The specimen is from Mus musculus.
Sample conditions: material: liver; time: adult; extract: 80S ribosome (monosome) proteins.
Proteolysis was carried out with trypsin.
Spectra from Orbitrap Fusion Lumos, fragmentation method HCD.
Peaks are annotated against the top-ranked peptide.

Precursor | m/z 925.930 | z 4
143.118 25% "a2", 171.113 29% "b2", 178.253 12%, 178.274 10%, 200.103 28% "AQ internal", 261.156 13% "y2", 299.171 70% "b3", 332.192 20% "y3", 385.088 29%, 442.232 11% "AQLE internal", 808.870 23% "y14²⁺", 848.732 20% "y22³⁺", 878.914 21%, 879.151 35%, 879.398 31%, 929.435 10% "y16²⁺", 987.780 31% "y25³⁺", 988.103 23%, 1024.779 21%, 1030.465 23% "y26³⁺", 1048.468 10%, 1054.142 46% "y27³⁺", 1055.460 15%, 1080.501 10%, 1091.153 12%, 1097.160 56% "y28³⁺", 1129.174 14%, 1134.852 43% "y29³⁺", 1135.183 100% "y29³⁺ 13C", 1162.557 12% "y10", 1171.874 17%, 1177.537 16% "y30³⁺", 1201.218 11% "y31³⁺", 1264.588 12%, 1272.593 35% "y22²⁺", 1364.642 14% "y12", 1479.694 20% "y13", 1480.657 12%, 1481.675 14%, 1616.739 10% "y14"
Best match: VAQLEAQC(+57.02)QEPC(+57.02)KDSVQIHDTTGKDC(+57.02)QEIANK (probable)
Mods: carbamidomethylation on C8, carbamidomethylation on C12 and carbamidomethylation on C26 | Chemical formula: C150H246N46O57S3 | Matched intensity: 69% | Bonds covered: 15 of 31 | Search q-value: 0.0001 | Protein: Fibrinogen gamma chain (Fgg, Q8VCM7) | Location: 153-184 | Measured neutral mass: 3699.691 Da | Residues whose order the peaks leave open: C8-E10, P11-V16, Q17-I18, G23-I29, N31-K32